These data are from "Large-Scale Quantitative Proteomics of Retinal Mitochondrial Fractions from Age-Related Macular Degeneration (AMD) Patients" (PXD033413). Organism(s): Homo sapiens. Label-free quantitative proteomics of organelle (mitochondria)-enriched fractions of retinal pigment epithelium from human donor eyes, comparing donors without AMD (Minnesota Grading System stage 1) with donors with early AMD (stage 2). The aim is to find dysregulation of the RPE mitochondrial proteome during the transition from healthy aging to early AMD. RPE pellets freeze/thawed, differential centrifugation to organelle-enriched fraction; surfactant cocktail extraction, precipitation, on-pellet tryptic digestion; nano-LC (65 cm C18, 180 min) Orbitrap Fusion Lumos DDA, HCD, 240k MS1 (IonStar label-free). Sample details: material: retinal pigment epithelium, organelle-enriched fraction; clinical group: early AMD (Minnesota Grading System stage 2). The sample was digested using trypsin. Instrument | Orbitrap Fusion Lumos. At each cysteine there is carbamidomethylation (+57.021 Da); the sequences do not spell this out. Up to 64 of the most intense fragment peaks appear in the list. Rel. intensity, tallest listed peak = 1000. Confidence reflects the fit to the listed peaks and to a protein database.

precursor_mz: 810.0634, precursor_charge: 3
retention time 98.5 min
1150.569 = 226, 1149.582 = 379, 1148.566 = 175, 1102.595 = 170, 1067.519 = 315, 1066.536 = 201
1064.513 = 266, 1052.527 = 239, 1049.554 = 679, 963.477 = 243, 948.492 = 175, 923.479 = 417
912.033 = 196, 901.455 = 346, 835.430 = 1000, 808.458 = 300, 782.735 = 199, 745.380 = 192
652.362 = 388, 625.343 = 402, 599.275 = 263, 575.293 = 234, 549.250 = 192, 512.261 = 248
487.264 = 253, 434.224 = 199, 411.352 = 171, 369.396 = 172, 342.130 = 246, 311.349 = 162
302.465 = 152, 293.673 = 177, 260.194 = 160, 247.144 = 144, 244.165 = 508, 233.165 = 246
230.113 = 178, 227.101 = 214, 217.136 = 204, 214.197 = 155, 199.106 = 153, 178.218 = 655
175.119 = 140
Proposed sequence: FINHIFEYTNPEDGVTYQIK
Chance of being right: 0.99
Calculated mass: 2427.1747 Da
Explained intensity: 33%
Cleavages seen: 10 of 19
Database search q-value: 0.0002
From protein: Peroxisomal coenzyme A diphosphatase NUDT7 (NUDT7, P0C024)
Protein positions: 170-189
Measured neutral mass: 2427.168 Da
Stretches of unproven order: F1-H4, F6-E7, T9-N10, G14-V15, T16-Q18, I19-K20
Fragment matches: 233.165: a2, 260.194: y2, 342.130: PED internal, 512.261: b4, 575.293: y10++, 625.343: b5, 652.362: y5, 808.458: y7, 901.455: b7, 923.479: y8, 1052.527: y9, 1064.513: b8, 1149.582: y10